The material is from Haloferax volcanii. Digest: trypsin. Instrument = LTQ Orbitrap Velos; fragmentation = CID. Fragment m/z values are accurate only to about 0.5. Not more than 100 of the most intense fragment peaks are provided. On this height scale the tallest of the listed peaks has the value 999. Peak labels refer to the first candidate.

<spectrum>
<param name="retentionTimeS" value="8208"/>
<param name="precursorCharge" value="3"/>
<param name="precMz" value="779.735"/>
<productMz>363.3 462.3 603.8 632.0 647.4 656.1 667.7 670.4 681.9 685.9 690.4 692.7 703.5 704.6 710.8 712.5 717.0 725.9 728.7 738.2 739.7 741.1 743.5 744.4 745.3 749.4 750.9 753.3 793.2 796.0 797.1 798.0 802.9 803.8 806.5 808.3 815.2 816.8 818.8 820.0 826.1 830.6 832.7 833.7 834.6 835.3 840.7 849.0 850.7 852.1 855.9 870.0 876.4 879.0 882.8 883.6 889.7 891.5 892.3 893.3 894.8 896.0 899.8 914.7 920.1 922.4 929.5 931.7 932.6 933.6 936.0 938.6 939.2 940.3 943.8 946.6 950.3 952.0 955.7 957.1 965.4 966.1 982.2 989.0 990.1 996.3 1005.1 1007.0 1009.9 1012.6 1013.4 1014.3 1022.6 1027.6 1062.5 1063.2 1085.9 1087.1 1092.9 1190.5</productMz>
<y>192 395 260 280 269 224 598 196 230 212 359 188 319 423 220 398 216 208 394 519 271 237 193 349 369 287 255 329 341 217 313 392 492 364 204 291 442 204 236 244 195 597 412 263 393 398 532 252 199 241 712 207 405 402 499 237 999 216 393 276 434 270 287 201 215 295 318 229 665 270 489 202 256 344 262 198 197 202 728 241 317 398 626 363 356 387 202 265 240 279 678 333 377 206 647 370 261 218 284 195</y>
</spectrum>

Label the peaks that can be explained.
363.3 [y3], 462.3 [y4], 703.5 [y6], 931.7 [y8], 656.1 [y11(2+)], 712.5 [y12(2+)], 834.6 [y14(2+)], 1012.6 [y17(2+)], 1062.5 [y18(2+)], 670.4 [b6], 753.3 [b13(2+)], 938.6 [b16(2+)], 1027.6 [b9 or y9-NH3]

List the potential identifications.
VDVDQLDELHELVEQLVTSR - almost certain, 99%